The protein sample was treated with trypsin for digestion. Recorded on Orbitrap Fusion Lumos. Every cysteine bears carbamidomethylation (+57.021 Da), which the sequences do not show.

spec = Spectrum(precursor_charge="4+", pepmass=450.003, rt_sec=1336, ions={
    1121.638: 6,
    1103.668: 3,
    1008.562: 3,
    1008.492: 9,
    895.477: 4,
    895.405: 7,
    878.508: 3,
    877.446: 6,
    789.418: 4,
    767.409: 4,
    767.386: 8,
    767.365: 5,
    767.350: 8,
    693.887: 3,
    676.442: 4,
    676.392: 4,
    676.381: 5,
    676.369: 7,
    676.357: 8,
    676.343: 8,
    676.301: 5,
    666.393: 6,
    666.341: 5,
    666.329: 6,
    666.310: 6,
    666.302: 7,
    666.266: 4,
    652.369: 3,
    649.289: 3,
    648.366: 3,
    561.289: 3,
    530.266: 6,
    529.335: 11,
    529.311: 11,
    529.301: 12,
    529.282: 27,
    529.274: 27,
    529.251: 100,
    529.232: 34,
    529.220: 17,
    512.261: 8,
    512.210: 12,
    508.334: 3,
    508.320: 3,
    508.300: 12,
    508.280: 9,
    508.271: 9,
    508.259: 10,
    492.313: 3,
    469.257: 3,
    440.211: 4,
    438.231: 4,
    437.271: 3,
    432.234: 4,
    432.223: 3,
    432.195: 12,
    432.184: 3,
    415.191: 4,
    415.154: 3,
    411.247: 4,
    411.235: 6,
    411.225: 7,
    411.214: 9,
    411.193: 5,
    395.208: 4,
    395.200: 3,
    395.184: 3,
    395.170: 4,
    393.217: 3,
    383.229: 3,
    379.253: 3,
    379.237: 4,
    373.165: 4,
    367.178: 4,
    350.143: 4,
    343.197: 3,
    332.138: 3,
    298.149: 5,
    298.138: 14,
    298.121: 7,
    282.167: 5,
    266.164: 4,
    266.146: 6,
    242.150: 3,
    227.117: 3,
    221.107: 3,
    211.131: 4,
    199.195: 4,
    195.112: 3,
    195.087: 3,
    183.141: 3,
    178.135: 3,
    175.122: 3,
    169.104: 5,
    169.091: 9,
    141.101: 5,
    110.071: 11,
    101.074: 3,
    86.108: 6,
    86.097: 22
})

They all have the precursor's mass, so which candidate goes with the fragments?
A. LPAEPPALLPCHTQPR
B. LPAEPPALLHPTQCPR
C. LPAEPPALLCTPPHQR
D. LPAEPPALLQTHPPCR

Choice D, LPAEPPALLQTHPPCR.

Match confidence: secure, 99%
Assigned peaks: 175.12: y(1)+; 432.20: y(3)+; 529.25: y(4)+; 666.31: y(5)+; 767.37: y(6)+; 895.41: y(7)+; 1008.49: y(8)+; 561.29: y(9)++; 693.89: y(12)++; 411.23: b(4)+; 508.28: b(5)+; 676.37: b(7)+; 415.19: y(3)-NH3+; 512.21: y(4)-NH3+; 649.29: y(5)-NH3+; 393.22: b(4)-H2O+; 383.23: a(4)+; 648.37: a(7)+; 266.15: internal-PPA; 298.14: internal-PAE; 343.20: internal-LQT; 367.18: internal-QTH; 379.24: internal-PPAL; 492.31: internal-PPALL; 86.10: imm(L/I); 101.07: imm(Q); 110.07: imm(H)